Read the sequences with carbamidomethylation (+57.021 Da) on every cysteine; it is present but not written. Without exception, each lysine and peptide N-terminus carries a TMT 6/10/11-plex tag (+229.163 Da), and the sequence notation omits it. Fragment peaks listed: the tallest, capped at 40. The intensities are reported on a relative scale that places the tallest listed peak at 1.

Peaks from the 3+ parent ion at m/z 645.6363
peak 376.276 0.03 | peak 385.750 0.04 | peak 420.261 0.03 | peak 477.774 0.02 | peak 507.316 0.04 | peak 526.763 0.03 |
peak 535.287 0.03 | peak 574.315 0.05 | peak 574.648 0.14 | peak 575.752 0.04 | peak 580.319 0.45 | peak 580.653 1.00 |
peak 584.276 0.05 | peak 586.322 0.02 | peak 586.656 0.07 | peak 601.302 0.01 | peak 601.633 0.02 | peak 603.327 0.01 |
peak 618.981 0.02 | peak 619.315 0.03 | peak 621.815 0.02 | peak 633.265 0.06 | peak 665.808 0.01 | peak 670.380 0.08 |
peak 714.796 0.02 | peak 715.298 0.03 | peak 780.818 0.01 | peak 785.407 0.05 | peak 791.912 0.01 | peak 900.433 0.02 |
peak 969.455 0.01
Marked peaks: 376.276 is y1 | 385.750 is b3-H3PO4++ | 507.316 is y2 | 526.763 is b5-H3PO4++ | 575.752 is b5++ | 584.276 is b6-H3PO4++ | 633.265 is b6++ | 665.808 is b7-H3PO4++ | 670.380 is y3 | 714.796 is b7++ | 715.298 is b7++ M+1 | 785.407 is y4 | 900.433 is y5 | 969.455 is y6-H3PO4
Possible peptides:
- KNS(ph)S(ph)DDYMK, 99%
Modifications: phosphorylation on S3 and phosphorylation on S4 | Precursor mass error: +0.2 ppm | Protein's organism: Plasmodium falciparum | Stretches of unproven order: K1-S4

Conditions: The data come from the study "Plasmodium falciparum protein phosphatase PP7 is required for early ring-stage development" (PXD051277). This sample is of Plasmodium falciparum 3D7 origin. The sample: strain: 3D7 DiCre PP7-HA:loxP; material: schizonts (saponin-lysed parasite pellet); medium: RPMI 1640 with Albumax II in human erythrocytes; extract: SMOAC phosphopeptide enrichment, basic reversed-phase fractionation; tmt channels: vehicle (DMSO) vs rapamycin-induced PP7 disruption, 5 each; fraction: fraction 4. Digestion: trypsin. Fragmentation was carried out by CID, with Orbitrap Eclipse as the instrument.